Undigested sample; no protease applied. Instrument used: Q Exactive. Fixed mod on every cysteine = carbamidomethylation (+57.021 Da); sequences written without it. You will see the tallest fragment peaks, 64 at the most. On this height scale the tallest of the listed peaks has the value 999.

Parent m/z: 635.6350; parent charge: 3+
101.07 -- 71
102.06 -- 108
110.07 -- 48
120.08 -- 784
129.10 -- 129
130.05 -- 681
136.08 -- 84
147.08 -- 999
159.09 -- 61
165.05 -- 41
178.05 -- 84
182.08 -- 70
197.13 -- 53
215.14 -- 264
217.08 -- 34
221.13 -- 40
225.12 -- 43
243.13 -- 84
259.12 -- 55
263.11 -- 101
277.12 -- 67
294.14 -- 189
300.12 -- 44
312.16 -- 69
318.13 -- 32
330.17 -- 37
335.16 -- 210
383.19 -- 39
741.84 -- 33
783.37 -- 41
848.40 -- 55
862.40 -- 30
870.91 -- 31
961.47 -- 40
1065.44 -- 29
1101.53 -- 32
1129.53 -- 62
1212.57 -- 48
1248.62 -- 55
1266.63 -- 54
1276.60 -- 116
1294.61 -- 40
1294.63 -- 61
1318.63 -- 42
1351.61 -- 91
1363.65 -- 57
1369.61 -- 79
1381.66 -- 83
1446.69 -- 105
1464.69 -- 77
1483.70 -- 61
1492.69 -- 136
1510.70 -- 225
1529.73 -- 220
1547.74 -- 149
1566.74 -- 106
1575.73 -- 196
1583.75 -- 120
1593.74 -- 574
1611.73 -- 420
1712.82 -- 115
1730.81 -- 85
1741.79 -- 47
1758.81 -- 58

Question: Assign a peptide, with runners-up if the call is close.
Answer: ELSAKM[Oxidation]REWFSETFQ - 0.99

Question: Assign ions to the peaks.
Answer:
y1: 147.08
imm F: 120.08
y1-17: 130.05
b13-18: 1593.74
a2: 215.14
b12: 1510.70
y12: 1575.73
y2: 294.14
b13-64: 1547.74
b12-18: 1492.69
b10-18: 1276.60
a1: 102.06
b12-64: 1446.69
a14: 1730.81
b2: 243.13
b11: 1381.66
b3-18: 312.16
y2-17: 277.12
b9-18: 1129.53
imm W: 159.09
b10: 1294.63
b14: 1758.81
b11-18: 1363.65
a10: 1266.63
b14-17: 1741.79
int(SET-18): 300.12
b2-18: 225.12
b8: 961.47
b4-18: 383.19
b3: 330.17
int(SE): 217.08
int(SET): 318.13
b14-18^2: 870.91